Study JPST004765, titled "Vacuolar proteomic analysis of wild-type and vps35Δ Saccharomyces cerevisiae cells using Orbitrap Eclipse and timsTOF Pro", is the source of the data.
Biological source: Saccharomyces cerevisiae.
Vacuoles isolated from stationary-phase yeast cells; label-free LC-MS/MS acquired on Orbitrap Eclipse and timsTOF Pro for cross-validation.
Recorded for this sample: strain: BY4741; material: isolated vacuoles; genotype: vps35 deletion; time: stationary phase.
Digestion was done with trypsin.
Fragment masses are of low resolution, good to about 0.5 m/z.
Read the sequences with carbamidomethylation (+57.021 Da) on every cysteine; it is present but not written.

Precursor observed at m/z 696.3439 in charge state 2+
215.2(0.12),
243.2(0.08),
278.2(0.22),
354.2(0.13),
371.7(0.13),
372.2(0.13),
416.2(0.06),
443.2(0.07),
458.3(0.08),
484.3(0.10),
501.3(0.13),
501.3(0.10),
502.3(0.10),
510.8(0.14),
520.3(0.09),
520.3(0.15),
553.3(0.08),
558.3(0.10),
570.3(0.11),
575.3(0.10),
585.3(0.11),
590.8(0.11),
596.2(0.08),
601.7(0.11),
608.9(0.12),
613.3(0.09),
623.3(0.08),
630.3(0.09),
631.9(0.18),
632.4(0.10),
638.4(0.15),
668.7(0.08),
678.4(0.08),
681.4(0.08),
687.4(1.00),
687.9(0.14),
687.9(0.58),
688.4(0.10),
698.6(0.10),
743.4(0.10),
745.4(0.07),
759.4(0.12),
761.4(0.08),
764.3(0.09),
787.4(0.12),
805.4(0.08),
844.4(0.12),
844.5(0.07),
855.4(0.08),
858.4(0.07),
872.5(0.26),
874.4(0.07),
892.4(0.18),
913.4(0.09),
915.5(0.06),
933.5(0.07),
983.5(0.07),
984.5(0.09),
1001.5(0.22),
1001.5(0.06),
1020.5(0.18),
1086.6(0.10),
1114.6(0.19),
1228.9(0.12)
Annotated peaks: a2 at 215.2, b2 at 243.2, y2 at 278.2, b3-18 at 354.2, b3 at 372.2, y7-18^2 at 458.3, y8^2 at 510.8, y4 at 520.3, b5-17 at 570.3, y9^2 at 575.3, y10^2 at 631.9, precursor-18^2 at 687.4, b6 at 743.4, y6-18 at 787.4, y6 at 805.4, a7 at 844.4, b7-17 at 855.4, b7 at 872.5, y7-18 at 915.5, y7 at 933.5, b8-18 at 983.5, b8-17 at 984.5, b8 at 1001.5, y8 at 1020.5, a9 at 1086.6, b9 at 1114.6
Call: ELESQREELMK
ID confidence: 99%
Alternatives: n/a
PTMs: none
Error: -2.1 ppm
Explained intensity: 50%
Bond coverage: 9 of 10
Source protein: Rho-type GTPase-activating protein 1 (RGA1, P39083)
Location: 621-631
Organism: Saccharomyces cerevisiae
Measured neutral mass: 1390.673 Da
Residues whose order the peaks leave open: M10-K11